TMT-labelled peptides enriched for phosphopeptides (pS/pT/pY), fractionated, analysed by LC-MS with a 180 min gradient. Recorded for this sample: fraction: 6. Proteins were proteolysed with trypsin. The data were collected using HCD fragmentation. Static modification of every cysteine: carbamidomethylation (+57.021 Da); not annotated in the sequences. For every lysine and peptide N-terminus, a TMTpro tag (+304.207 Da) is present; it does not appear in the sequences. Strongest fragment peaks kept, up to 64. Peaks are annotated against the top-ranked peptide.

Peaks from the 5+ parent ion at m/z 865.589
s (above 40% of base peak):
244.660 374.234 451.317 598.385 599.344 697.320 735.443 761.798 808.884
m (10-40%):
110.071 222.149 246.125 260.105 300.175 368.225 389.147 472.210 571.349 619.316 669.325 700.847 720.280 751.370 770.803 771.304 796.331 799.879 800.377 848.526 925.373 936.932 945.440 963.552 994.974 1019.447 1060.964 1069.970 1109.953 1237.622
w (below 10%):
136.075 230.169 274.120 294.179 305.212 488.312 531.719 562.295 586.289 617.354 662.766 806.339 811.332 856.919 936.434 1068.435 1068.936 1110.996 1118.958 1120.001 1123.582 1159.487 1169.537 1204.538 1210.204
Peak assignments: 451.317 -> y1+; 598.385 -> y2+; 735.443 -> y3+; 368.225 -> y3++; 848.526 -> y4+; 963.552 -> y5+; 1123.582 -> y6+; 562.295 -> y6++; 1237.622 -> y7+; 619.316 -> y7++; 700.847 -> y8++; 751.370 -> y9++; 808.884 -> y10++; 945.440 -> y12++; 994.974 -> y13++; 472.210 -> b1+; 697.320 -> b3+; 1068.435 -> b15++; 1118.958 -> b16++; 799.879 -> y10-H2O++; 800.377 -> y10-NH3++; 856.919 -> y11-NH3++; 936.434 -> y12-H2O++; 936.932 -> y12-NH3++; 599.344 -> b3-H3PO4+; 1019.447 -> b15-H3PO4++; 1069.970 -> b16-H3PO4++; 1109.953 -> b16-H2O++; 1159.487 -> b17-H2O++; 669.325 -> a3+; 246.125 -> CL-CO internal; 260.105 -> VC internal; 274.120 -> CL internal; 294.179 -> PPV internal; 389.147 -> CLD internal; 110.071 -> Imm-H; 136.075 -> Imm-Y; 305.212 -> cleaved tag; 1068.936 -> b15++ 13C
Peptide candidates: {"S[Phospho]PQPPVEEEDEHFDDTVVCLDTYNCDLHFK": 0.99}
Modifications: phosphorylation on S1 | Monoisotopic mass: 4322.9311 Da | Bonds covered: 16 of 29 | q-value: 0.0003 | Order not fixed by the main ion series: P2-Q3, P4-D15, C19-L20